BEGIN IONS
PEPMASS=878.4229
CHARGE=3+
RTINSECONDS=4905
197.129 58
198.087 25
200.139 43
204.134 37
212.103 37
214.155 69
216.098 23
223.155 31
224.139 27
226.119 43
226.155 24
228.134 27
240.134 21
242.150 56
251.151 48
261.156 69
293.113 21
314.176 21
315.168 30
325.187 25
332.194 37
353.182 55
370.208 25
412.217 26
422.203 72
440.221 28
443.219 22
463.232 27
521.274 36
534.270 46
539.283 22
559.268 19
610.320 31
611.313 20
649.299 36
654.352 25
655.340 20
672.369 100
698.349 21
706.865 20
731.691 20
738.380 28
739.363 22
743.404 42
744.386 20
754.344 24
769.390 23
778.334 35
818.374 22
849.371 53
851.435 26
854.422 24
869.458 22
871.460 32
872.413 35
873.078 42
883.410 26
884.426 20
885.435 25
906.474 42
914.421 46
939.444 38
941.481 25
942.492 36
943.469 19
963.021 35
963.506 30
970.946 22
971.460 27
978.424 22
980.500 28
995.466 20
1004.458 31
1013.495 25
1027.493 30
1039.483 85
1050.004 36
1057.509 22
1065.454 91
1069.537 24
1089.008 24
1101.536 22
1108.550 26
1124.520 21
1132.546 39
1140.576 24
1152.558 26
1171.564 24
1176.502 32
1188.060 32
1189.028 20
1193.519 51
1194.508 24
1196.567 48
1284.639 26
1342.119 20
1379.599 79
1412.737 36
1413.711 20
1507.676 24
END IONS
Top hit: QLQSVAELEQKWQSEAEDAMQGK
Match probability: 0.99
PTMs: none; Molecular formula: C111H177N31O41S; Calculated monoisotopic mass: 2632.2439 Da; Error: +1.1 ppm; Share of listed intensity explained: 44%; Cleavages seen: 19 of 22; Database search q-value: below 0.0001; Organism: Mus musculus; Residues whose order the peaks leave open: Q1-L2, A6-E7, G22-K23
Peak annotations: 1065.454 y10+ | 1039.483 y18++ | 1379.599 y12+ | 214.155 a2+ | 242.150 b2+ | 353.182 b3-NH3+ | 849.371 y8+ | 1193.519 y11+ | 1196.567 y21++ | 534.270 y5+ | 1132.546 y20++ | 939.444 y16++ | 332.194 y3+ | 204.134 y2+ | 649.299 y6+ | 872.413 precursor-H2O+++ | 778.334 y7+ | 1176.502 y11-NH3+ | 1188.060 y21-NH3++ | 610.320 b6-NH3+ | 315.168 y3-NH3+ | 440.221 b4-NH3+ | 738.380 b7-H2O+ | 980.500 b9-H2O+ | 224.139 b2-H2O+ | 463.232 y4+ | 1108.550 b10-H2O+ | 370.208 b3+ | 198.087 QS-H2O internal | 1089.008 y19++ | 1507.676 y13+ | 754.344 y13++ | 216.098 QS internal | 739.363 b7-NH3+ | 978.424 y9+ | 539.283 b5-NH3+ | 818.374 y14++ | 869.458 b8+ | 995.466 y17-NH3++ | 884.426 b15-NH3++

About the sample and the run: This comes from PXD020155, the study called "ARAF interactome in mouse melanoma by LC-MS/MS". The sample was sourced from Mus musculus. Experimental condition: strain: NRAS-mutated mouse melanoma cells; material: cultured melanoma cells; medium: HAM F-12 with 10% fetal bovine serum; extract: anti-ARAF immunoprecipitation, on-bead tryptic digest. Digest: trypsin. The instrument was Q Exactive HF-X, and the fragmentation method was HCD.